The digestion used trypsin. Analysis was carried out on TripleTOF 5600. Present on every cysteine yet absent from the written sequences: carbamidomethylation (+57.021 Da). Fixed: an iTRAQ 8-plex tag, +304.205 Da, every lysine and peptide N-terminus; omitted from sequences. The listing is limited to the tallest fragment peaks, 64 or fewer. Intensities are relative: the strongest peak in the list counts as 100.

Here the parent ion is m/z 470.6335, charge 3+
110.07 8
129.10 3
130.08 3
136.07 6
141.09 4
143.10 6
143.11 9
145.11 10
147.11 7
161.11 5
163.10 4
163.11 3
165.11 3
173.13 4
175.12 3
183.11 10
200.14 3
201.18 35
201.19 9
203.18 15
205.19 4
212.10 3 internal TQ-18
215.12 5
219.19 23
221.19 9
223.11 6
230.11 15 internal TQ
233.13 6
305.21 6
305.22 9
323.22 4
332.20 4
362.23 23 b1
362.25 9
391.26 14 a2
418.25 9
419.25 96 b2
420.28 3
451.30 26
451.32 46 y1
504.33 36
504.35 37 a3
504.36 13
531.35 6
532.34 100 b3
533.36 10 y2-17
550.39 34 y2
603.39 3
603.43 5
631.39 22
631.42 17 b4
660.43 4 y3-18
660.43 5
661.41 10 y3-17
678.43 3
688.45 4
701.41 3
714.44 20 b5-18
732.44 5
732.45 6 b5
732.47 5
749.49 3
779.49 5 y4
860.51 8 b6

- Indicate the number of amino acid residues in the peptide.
  The peptide is 8 residues long.

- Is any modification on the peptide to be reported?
  No, none to report.

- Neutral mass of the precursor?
  Result 1408.879 Da; calc: (m/z − 1.00728) × 3.

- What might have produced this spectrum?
  GGIVTQVK (0.99)

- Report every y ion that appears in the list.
  y1, y2 and y4.

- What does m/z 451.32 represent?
  Identity of m/z 451.32: y1 - the last residue (K), charge 1+.

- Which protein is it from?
  E1 ubiquitin-activating enzyme (Ahy_A07g032472, A0A445C6Y4), residues 421 to 428 (shared; other genes: 2).

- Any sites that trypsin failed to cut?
  Missed cleavages: none.